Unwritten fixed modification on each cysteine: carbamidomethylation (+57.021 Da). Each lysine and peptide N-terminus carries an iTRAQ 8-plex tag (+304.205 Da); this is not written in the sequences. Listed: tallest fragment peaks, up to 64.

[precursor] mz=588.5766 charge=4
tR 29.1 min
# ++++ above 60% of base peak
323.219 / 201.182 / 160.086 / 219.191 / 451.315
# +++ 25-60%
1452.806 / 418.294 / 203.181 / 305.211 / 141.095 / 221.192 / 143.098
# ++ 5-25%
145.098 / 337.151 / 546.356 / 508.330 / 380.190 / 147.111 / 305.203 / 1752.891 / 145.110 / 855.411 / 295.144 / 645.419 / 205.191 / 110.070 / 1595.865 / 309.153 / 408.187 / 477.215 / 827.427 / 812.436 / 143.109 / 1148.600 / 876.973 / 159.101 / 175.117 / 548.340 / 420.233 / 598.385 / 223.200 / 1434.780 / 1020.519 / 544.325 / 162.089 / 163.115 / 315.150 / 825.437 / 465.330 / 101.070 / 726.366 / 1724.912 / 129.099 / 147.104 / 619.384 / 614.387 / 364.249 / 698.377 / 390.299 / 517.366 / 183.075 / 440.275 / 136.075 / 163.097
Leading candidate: VLQGNITHCAEPYIK 90%
Modified residues: only the fixed ones | Formula: C91[13C]14H171N27[15N]2O29S | Calculated mass: 2350.2929 Da | Mass error: -6.6 ppm | Explained intensity: 13% | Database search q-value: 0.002 | From protein: Dedicator of cytokinesis protein 11 (Dock11, A2AF47) | Protein positions: 484-498 | Taxon: Mus musculus | Order taken from the database: V1-L2, N5-I14
Assignments:
451.315 → y1
825.437 → y11²⁺
517.366 → b2
645.419 → b3
101.070 → imm. Q
110.070 → imm. H
136.075 → imm. Y
305.211 → intact tag

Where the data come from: The analysed material came from Mus musculus. Sample details: material: cultured fibroblast cells; time: 24 h treatment; medium: DMEM with 10% fetal bovine serum; mixed in run: normal NIH-3T3 and Ras-transformed NIH-3T3 cells treated with vehicle (DMSO), geldanamycin, PU-H71 or pochoxime A. The digest was prepared with trypsin. The experiment used TripleTOF 5600 as its mass spectrometer.